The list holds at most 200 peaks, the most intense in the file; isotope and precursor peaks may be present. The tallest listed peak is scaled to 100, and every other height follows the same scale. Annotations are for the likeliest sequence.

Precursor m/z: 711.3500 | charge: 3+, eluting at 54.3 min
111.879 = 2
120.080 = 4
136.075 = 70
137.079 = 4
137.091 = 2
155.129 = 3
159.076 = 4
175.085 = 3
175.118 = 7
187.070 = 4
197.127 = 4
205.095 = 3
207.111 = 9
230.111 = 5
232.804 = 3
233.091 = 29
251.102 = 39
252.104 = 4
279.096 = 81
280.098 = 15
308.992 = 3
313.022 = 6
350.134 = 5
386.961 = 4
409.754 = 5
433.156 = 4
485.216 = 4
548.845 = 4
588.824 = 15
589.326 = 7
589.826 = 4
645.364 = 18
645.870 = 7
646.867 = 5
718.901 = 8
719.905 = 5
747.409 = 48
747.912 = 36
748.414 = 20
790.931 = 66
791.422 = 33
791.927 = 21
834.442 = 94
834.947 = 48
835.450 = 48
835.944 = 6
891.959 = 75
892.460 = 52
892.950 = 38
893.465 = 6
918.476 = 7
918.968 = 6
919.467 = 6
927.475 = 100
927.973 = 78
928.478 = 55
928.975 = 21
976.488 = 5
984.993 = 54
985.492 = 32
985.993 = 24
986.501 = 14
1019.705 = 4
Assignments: 120.080: F immonium, 136.075: Y immonium, 137.079: Y immonium isotope, 159.076: int. SA, 175.118: y1, 187.070: int. DA, 205.095: int. GF, 230.111: int. SAA, 251.102: a2, 252.104: a2 isotope, 279.096: b2, 280.098: b2 isotope, 350.134: b3, 409.754: y6^2+, 588.824: y10^2+, 589.326: y10^2+ isotope, 589.826: y10^2+ 2nd isotope, 645.364: y11^2+, 645.870: y11^2+ isotope, 718.901: y12^2+, 747.409: y13^2+, 747.912: y13^2+ isotope, 748.414: y13^2+ 2nd isotope, 790.931: y14^2+, 834.442: y15^2+, 834.947: y15^2+ isotope, 835.450: y15^2+ 2nd isotope, 835.944: y15^2+ 3rd isotope, 891.959: y16^2+, 892.460: y16^2+ isotope, 918.476: y17-H2O^2+, 927.475: y17^2+, 927.973: y17^2+ isotope, 928.478: y17^2+ 2nd isotope, 928.975: y17^2+ 3rd isotope, 976.488: y18-NH3^2+, 984.993: y18^2+, 985.492: y18^2+ isotope, 985.993: y18^2+ 2nd isotope, 986.501: y18^2+ 3rd isotope
Peptide matches:
  YDADSSGFISAAELRNFLR (prob. 0.99)
Mods: none; Matched intensity: 85%; From protein: Secretagogin (SCGN, O76038); Residues: 117-135; Taxon: Homo sapiens; Precursor neutral mass: 2131.028 Da; Residues whose order the peaks leave open: S10-E13, L14-L18

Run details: The specimen is from Homo sapiens. Peptides were produced with trypsin as the protease. Fragmentation | HCD.